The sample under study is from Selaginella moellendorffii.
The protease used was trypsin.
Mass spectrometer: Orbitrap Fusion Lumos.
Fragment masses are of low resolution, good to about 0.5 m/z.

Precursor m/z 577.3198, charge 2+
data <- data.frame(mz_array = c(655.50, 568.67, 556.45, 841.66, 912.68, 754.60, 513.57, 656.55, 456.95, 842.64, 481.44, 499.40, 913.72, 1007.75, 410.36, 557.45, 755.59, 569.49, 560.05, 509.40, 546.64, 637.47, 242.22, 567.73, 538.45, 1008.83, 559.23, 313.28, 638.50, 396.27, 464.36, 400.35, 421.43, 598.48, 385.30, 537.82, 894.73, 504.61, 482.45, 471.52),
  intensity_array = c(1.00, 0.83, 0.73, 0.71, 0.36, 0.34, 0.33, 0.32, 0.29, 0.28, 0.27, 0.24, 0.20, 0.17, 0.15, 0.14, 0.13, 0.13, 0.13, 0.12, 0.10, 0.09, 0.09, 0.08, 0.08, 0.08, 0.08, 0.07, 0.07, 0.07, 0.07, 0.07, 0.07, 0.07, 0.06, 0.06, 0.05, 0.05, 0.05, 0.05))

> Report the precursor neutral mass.
(m/z − 1.00728) × 2 = 1152.625 Da.

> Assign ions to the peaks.
242.22 is b3+; 313.28 is b4+; 385.30 is y3+; 400.35 is b5+; 421.43 is y8++; 456.95 is y9++; 471.52 is a6+; 481.44 is b6-H2O+ or y4-H2O+; 499.40 is y4+ or b6+; 513.57 is y10++; 538.45 is y5-H2O+; 556.45 is y5+; 557.45 is y5+ 13C; 568.67 is p-H2O++; 598.48 is b7+; 637.47 is b8-H2O+ or y6-H2O+; 655.50 is y6+; 656.55 is y6+ 13C; 754.60 is y7+; 755.59 is y7+ 13C; 841.66 is y8+; 842.64 is y8+ 13C; 894.73 is y9-H2O+; 912.68 is y9+; 913.72 is y9+ 13C; 1007.75 is b11+ or y10-H2O+

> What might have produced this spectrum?
GAIASVVGNTHK
ID confidence: firm

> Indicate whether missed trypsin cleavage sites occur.
Count: 0.